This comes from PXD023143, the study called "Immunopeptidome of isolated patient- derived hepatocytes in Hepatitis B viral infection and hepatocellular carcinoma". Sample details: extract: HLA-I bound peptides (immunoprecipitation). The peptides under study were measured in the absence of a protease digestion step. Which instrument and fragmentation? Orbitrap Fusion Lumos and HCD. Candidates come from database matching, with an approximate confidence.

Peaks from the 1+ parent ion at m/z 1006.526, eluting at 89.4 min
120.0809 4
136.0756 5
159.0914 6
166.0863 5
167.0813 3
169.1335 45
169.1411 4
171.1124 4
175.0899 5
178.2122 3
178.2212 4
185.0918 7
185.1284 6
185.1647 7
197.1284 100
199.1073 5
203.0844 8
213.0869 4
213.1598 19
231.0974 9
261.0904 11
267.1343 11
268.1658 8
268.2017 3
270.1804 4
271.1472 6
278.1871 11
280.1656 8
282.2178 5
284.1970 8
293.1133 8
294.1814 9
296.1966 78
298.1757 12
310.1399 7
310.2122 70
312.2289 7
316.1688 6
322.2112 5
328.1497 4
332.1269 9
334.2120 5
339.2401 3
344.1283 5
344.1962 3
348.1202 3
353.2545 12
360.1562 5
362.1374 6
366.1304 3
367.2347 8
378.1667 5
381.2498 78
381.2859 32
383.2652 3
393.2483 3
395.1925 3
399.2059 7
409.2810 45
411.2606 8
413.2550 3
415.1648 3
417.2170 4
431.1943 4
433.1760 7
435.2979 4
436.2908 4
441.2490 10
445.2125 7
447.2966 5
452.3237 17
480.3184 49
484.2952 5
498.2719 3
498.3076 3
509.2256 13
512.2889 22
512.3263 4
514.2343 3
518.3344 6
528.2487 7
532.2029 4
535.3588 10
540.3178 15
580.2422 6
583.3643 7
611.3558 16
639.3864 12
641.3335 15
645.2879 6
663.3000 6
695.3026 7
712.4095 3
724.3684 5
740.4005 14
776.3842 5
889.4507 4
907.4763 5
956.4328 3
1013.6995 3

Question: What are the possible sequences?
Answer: VPVIAMETF
Conf.: 99%

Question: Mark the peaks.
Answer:
ion	m/z
imm. F	120.08
y(1)	166.09
a(2)	169.13
b(2)	197.13
y(2)	267.13
a(3)	268.20
int(VIA)	284.20
b(3)	296.20
int(PVI)	310.21
int(IAM)	316.17
int(AME)	332.13
int(MET-H2O)	344.13
int(MET)	362.14
y(3)-H2O	378.17
int(PVIA)	381.25
a(4)	381.29
b(4)	409.28
int(AMET)	433.18
int(IAME)	445.21
a(5)	452.32
b(5)	480.32
int(PVIAM)	512.29
y(5)-H2O	580.24
a(6)	583.36
b(6)	611.36
int(PVIAME)	641.33
a(7)	712.41
b(7)	740.40
y(8)-H2O	889.45